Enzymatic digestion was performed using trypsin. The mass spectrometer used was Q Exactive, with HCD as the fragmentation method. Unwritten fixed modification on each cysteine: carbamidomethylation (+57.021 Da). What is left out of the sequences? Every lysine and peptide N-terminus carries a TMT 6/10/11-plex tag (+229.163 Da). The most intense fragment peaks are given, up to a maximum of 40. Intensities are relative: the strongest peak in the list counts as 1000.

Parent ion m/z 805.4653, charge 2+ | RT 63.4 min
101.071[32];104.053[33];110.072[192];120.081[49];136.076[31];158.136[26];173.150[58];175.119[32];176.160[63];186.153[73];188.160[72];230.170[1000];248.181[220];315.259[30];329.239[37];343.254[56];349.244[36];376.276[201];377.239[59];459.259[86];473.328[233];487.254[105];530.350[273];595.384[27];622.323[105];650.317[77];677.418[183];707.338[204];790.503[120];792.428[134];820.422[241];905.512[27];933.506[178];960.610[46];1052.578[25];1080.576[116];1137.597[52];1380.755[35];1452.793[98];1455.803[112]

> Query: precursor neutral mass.
Result 1608.916 Da; calc: (m/z − 1.00728) × 2.

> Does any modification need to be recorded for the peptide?
No, there is none to report.

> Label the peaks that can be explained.
y1	376.276
y2	473.328
y3	530.350
y4	677.418
y5	790.503
y7	960.610
b2	487.254
b3	650.317
b4	707.338
b5	820.422
b6	933.506
b7	1080.576
b8	1137.597
a2	459.259
a3	622.323
a5	792.428
a6	905.512
a7	1052.578
Imm-F	120.081
Imm-Y	136.076
intact tag	230.170

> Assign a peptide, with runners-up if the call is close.
1. PCYGILFGPK: 99%

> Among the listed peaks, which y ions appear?
y1, y2, y3, y4, y5 and y7.

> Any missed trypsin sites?
No.